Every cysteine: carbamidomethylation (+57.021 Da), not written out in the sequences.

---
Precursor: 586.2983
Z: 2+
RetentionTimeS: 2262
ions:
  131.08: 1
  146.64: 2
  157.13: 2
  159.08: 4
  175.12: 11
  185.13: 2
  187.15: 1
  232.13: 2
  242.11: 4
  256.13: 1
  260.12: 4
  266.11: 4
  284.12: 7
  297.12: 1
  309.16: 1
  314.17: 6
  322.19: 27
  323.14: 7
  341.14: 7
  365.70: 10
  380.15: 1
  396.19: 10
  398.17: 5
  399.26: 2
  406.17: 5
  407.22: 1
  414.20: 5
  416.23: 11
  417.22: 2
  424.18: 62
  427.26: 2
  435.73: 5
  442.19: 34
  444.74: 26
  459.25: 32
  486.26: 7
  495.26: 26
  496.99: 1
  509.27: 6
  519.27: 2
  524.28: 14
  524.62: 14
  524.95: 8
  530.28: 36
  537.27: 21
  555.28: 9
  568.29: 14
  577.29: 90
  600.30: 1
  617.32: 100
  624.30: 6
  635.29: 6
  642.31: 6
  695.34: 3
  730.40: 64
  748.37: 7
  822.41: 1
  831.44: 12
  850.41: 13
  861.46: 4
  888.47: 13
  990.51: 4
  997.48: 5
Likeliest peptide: [Gln->pyro-Glu]-QATGTLSAHFR 0.99
Modifications: cyclisation to pyroglutamate on the N-terminus | Formula: C51H78N16O16 | Matched intensity: 85% | Bond coverage: 9 of 10
Peak identities: 617.32 y5 | 577.29 prec-H2O 2+ | 730.40 y6 | 424.18 b5-H2O | 530.28 y4 | 442.19 b5 | 459.25 y3 | 322.19 y2 | 495.26 y9 2+ | 444.74 y8 2+ | 537.27 b6-H2O | 850.41 b9 | 888.47 y8 | 831.44 y7 | 175.12 y1 | 416.23 y7 2+ | 365.70 y6 2+ | 555.28 b6 | 323.14 b4-H2O | 284.12 b3 | 486.26 y9-H2O 2+ | 341.14 b4 | 624.30 b7-H2O | 642.31 b7 | 414.20 a5 | 997.48 b10 | 435.73 y8-H2O 2+ | 242.11 internal TGT-H2O | 266.11 b3-H2O | 159.08 internal TG | 260.12 internal TGT | 695.34 b8-H2O | 822.41 a9 | 407.22 y7-H2O 2+ | 131.08 internal TG-CO | 309.16 y5 2+ | 256.13 a3 | 600.30 y5-NH3

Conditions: Sampled organism(s): Homo sapiens. How were the ions fragmented? By HCD.